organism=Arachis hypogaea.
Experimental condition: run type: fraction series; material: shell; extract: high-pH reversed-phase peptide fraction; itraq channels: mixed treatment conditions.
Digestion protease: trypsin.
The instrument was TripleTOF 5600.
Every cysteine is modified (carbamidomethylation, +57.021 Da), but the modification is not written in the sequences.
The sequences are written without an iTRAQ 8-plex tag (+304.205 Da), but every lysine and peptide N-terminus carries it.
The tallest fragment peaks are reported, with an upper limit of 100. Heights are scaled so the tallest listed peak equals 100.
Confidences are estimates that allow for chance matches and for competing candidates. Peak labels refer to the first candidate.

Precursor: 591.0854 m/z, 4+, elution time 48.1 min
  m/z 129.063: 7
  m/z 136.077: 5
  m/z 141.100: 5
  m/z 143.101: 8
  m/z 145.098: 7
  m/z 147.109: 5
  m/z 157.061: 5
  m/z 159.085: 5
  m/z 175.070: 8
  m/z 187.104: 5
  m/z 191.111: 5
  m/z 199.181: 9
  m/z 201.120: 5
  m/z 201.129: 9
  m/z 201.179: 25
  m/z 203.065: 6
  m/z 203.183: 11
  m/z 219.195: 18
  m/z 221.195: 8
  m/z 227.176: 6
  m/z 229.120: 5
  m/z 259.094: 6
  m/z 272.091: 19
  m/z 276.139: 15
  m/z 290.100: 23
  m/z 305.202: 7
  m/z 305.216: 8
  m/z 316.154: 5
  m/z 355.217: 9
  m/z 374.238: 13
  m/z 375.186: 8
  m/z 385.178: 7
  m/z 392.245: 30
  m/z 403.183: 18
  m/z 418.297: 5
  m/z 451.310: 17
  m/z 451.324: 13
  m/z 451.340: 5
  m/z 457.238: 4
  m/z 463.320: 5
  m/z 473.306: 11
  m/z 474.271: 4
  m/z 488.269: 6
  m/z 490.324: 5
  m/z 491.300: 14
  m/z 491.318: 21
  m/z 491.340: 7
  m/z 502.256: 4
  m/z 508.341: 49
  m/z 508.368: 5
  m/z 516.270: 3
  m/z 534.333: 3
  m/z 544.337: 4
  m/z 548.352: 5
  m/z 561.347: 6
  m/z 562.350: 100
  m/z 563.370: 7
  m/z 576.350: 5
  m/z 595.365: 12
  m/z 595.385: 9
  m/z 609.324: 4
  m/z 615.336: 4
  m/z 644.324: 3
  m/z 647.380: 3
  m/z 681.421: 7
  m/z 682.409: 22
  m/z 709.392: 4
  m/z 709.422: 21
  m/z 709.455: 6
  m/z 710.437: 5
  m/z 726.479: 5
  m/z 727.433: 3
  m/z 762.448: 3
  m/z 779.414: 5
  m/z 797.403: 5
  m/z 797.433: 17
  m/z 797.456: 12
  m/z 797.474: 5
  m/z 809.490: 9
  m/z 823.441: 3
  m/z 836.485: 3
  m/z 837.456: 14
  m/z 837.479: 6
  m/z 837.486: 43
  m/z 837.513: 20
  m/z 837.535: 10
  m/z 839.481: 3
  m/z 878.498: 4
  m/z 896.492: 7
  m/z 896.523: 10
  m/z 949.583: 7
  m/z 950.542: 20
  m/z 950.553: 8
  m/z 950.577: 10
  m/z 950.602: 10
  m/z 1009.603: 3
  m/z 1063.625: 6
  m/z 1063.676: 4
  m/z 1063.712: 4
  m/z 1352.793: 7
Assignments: SSD-H2O internal = 272.091, SSD internal = 290.100, intact tag = 305.216, SDI internal = 316.154, b1 = 392.245, ISSD internal = 403.183, y1 = 451.324, a2 = 463.320, b2-H2O = 473.306, b2 = 491.318, y2 = 508.341, b3-H2O = 544.337, b3 = 562.350, y3 = 595.365, a4 = 681.421, y4 = 682.409, b4 = 709.422, y5-H2O = 779.414, y5 = 797.433, b5 = 837.479, y6-H2O = 878.498, y6 = 896.492, b6 = 950.553, y7 = 1009.603, b7 = 1063.625
Interpretation: SVAFQLISSDIVDSSGK (0.99)
Chemical formula: C90[13C]14H173N25[15N]2O34; Mass error: +3.2 ppm; Share of listed intensity explained: 42%; Bonds covered: 14 of 16; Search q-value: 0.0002; Species: Arachis hypogaea; Precursor neutral mass: 2360.312 Da; Stretches of unproven order: S8-D10